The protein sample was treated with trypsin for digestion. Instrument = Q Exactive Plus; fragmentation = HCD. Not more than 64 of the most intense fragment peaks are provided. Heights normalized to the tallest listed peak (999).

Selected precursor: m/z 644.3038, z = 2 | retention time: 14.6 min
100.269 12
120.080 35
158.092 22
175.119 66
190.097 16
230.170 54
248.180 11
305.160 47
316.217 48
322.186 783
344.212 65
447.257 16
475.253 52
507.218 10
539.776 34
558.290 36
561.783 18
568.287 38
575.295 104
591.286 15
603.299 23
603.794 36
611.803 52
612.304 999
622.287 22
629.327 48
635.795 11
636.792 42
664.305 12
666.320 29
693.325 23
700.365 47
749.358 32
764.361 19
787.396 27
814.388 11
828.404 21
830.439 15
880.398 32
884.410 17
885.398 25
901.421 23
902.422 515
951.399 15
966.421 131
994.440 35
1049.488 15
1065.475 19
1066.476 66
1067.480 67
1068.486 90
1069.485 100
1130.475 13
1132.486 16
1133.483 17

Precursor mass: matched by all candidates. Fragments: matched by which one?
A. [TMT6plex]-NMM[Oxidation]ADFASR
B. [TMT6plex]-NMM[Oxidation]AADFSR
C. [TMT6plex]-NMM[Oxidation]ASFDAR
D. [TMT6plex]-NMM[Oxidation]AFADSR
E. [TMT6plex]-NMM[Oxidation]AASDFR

Answer: E
How many b and y ions match? 6 for A, 7 for B, 6 for C, 6 for D and 9 for E.

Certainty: 0.98
Fragment annotation: 120.080 -> imm(F), 158.092 -> y1-NH3, 175.119 -> y1, 230.170 -> tag ion, 305.160 -> y2-NH3, 316.217 -> a1, 322.186 -> y2, 344.212 -> b1, 447.257 -> a2, 475.253 -> b2, 507.218 -> y4-NH3, 558.290 -> b3-CH4SO, 612.304 -> parent-CH4SO²⁺, 622.287 -> b3, 629.327 -> b4-CH4SO, 635.795 -> parent-NH3²⁺, 666.320 -> y6, 693.325 -> b4, 700.365 -> b5-CH4SO, 749.358 -> y7-CH4SO, 764.361 -> b5, 787.396 -> b6-CH4SO, 880.398 -> y8-CH4SO, 902.422 -> b7-CH4SO, 966.421 -> b7, 1049.488 -> b8-CH4SO